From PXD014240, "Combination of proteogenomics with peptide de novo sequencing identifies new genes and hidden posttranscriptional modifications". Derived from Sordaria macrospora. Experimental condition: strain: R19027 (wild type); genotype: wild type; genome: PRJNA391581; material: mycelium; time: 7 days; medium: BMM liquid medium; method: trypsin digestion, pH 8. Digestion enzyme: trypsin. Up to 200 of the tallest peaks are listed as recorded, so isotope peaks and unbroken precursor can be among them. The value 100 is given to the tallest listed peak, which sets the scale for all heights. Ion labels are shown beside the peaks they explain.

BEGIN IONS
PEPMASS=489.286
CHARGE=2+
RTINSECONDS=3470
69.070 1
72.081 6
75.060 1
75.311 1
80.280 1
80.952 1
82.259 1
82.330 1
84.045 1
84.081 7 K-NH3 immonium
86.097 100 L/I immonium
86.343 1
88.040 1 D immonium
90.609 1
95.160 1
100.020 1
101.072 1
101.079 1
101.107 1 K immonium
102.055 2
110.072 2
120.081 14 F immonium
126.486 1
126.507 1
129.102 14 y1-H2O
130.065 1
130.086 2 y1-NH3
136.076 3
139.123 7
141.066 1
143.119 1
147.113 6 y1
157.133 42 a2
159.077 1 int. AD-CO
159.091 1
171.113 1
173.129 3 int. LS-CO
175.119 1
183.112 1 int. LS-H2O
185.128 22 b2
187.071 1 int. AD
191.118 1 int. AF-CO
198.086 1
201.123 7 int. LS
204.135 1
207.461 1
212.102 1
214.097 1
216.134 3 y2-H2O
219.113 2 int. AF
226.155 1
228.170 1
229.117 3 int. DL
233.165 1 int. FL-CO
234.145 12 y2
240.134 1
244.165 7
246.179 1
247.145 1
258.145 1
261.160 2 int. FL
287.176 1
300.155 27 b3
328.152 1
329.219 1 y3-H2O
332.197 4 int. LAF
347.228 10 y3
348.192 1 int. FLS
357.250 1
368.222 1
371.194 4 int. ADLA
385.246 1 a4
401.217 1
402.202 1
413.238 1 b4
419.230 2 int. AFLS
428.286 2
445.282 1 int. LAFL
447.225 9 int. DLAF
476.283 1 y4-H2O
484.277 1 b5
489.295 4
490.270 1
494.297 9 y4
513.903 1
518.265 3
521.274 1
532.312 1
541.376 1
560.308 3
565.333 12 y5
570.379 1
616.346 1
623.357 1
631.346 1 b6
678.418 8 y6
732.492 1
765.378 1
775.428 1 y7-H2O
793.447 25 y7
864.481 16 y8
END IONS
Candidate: LADLAFLSK [99%]
Modifications: none; Monoisotopic mass: 976.5593 Da; Backbone bonds with an ion: 8 of 8; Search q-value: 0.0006; Source protein: Histone acetyltransferase type B catalytic subunit (SMACR_08892, A0A8S9A613); Position in protein: 296-304; Organism: Sordaria macrospora